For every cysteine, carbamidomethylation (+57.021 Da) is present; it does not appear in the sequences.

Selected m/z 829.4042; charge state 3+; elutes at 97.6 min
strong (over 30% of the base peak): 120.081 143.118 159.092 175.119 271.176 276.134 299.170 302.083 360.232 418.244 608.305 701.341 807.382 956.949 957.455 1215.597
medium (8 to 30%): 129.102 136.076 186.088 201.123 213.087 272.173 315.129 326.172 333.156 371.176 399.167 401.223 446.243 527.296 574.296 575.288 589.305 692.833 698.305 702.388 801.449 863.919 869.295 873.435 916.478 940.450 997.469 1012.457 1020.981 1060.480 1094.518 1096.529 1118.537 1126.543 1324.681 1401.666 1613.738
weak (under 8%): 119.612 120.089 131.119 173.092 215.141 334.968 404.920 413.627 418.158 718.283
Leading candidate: AGGIFQGELPDWPSDDVLNDGKR
Estimated probability: 99%
PTMs: none
Formula: C109H164N30O37
Monoisotopic mass: 2485.1874 Da
Measured neutral mass: 2485.191 Da
What each peak is: y11 at 1215.597; a4 at 271.176; y14++ at 807.382; immonium F at 120.081; y11++ at 608.305; immonium W at 159.092; b4 at 299.170; y12++ at 701.341; y17++ isotope at 957.455; y3 at 360.232; a5 at 418.244; y1 at 175.119; internal-FQ at 276.134; y17++ at 956.949; b3 at 186.088; y19++ at 1094.518; b5 at 446.243; y14 at 1613.738; y6 at 702.388; y10 at 1118.537; internal-PDW at 399.167; internal-PD at 213.087; y15++ at 863.919; y8 at 916.478; internal-FQG at 333.156; y7 at 801.449; internal-LPD at 326.172; y5 at 589.305; internal-QGE at 315.129; b9 at 873.435; y18-NH3++ at 1012.457; b6 at 574.296; y12 at 1401.666; y18++ at 1020.981; y12-NH3++ at 692.833

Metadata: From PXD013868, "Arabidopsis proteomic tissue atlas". Biological source: Arabidopsis thaliana. Experimental condition: strain: Columbia-0; genotype: wild type. Enzymatic digestion was performed using trypsin. These are HCD spectra acquired on Q Exactive HF.